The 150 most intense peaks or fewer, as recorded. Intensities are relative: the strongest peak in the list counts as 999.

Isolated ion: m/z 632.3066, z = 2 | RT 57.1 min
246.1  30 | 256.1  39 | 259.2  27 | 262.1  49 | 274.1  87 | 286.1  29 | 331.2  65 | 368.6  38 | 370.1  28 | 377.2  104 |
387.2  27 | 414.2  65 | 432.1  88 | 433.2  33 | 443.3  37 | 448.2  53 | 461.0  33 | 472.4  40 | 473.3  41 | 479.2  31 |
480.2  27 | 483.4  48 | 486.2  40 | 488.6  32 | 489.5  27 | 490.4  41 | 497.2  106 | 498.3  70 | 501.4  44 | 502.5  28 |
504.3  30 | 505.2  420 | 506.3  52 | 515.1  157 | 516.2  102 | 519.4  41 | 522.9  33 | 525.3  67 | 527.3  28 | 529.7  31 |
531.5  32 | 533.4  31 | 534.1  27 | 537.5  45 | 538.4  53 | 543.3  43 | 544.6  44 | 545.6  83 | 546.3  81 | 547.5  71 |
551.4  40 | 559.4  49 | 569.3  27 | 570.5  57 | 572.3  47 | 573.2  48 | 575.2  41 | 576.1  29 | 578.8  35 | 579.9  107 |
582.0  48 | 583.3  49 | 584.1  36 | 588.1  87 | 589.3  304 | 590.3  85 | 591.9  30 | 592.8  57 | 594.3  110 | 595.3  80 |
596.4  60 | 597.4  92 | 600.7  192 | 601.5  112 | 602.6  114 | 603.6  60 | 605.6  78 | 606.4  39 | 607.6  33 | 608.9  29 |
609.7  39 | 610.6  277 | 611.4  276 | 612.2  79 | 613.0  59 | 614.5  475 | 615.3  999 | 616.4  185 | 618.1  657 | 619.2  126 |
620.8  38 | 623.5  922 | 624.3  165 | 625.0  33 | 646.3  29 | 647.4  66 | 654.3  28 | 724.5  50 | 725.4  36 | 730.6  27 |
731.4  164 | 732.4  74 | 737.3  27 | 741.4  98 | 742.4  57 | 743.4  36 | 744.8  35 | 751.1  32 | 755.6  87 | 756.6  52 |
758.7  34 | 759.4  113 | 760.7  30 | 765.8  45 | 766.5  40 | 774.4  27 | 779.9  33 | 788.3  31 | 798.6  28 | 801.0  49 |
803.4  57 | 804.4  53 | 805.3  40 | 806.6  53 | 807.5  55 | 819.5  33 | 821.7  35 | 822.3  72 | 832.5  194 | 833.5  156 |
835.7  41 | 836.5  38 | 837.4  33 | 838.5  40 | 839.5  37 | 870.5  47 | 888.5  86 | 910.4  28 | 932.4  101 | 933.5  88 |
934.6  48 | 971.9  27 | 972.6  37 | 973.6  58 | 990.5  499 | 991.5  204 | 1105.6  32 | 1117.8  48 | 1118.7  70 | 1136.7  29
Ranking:
1. (+57.02)-TDGTTILGADDK, 0.40
2. TD(+57.02)GTTILGADDK, 0.25
3. anything else, 0.35
Measured neutral mass: 1262.599 Da
Assigned peaks, assuming the first: 377.2 is y3; 448.2 is y4; 505.2 is y5; 618.1 is y6; 731.4 is y7; 832.5 is y8; 933.5 is y9; 990.5 is y10; 1105.6 is y11; 274.1 is b2; 331.2 is b3; 432.1 is b4; 646.3 is b6; 759.4 is b7; 973.6 is y10-NH3; 256.1 is b2-H2O; 414.2 is b4-H2O; 741.4 is b7-H2O; 246.1 is a2; 623.5 is precursor-H2O++; 433.2 is b4 isotope; 506.3 is y5 isotope; 619.2 is y6 isotope; 732.4 is y7 isotope; 742.4 is b7-H2O isotope; 934.6 is y9 isotope; 991.5 is y10 isotope

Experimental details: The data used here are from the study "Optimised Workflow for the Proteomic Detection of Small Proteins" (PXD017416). Sample species: Bacillus subtilis subsp. subtilis str. 168. Sample conditions: strain: 168 trp+; material: cells; extract: Lys-C digest; method: LTQ Orbitrap Elite, CID. Fragmentation by CID. Fragment masses are of low resolution, good to about 0.5 m/z.